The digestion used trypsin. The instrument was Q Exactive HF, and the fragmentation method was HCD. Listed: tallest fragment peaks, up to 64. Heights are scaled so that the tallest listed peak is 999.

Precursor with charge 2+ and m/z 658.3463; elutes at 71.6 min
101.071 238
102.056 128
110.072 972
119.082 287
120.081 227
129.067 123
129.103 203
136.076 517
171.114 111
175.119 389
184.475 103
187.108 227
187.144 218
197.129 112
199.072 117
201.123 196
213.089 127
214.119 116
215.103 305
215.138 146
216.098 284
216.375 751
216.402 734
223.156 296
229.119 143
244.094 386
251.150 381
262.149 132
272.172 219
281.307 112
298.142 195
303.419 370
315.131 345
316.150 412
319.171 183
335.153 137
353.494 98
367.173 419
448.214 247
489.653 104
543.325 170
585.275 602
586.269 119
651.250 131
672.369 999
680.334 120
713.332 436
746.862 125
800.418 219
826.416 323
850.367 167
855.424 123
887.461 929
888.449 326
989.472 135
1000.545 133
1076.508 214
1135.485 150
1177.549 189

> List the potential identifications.
VDTLSQPEALSR 0.99

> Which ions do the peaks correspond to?
101.071,Imm-Q
102.056,Imm-E
175.119,y1
187.108,a2
215.103,b2
262.149,y2
298.142,b3-H2O
316.150,b3
672.369,y6
887.461,y8
1000.545,y9
Probable second peptide in the scan: TQHLSVETSYLQHESGR, charge 3, m/z 657.99; its peaks: y3 319.171, b3 367.173, y4 448.214, y5 585.275, y6 713.332, y7 826.416, y9 1076.508